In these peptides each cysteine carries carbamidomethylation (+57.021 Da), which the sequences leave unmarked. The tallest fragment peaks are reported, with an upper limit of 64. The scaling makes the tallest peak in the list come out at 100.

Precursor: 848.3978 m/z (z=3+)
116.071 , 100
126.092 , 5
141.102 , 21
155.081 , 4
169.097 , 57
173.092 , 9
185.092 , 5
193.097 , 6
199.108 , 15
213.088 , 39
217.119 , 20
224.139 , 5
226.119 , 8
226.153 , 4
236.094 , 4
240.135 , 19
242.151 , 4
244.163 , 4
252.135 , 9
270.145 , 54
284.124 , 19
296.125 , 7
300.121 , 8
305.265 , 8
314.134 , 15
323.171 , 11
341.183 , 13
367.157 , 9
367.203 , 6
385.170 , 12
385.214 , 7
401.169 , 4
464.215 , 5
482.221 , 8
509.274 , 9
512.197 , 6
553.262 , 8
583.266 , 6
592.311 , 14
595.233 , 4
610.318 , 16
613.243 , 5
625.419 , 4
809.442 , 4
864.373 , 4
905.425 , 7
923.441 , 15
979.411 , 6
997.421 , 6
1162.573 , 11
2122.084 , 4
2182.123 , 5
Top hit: PATPAATPDTPAAPDATPDSPDTPATP (prob. 0.90)
Modified residues: none
Molecular formula: C109H167N27O43
Monoisotopic mass: 2542.1711 Da
Precursor mass error: +0.2 ppm
Cleavages seen: 10 of 26
Precursor neutral mass: 2542.172 Da
Residues the ladder does not order: P1-A2, P8-T10, P11-A13, P14-T23, P24-A25
Peak labels:
ion	m/z
y(1)	116.07
a(2)	141.10
int AT-H2O	155.08
b(2)	169.10
int AT	173.09
int SP	185.09
y(2)-H2O	199.11
int PD	213.09
y(2)	217.12
int PAA	240.14
a(3)	242.15
b(3)-H2O	252.14
b(3)	270.15
int APD	284.12
int TPD-H2O	296.13
int PDS	300.12
int TPD	314.13
int ATPA	341.18
b(4)	367.20
int ATPD	385.17
y(4)	385.21
int TPDS	401.17
b(6)	509.27
int PDSPD	512.20
int PAATPD	553.26
y(6)-H2O	583.27
b(7)-H2O	592.31
b(7)	610.32
b(10)-H2O	905.43
b(10)	923.44
b(13)	1162.57

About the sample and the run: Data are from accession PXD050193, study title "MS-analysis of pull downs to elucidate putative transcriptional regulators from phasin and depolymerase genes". Sample source (organism): Cupriavidus necator H16. The sample: strain: Re2058/pCB113 (derived from H16); material: promoter pull-down eluate from crude protein extract; medium: mineral salts medium with canola oil and urea; treatment: promoter DNA pull-down. Proteins were cut into peptides with trypsin. Acquired on Q Exactive HF. Fragment peaks have been charge-reduced to 1+ wherever their charge could be determined.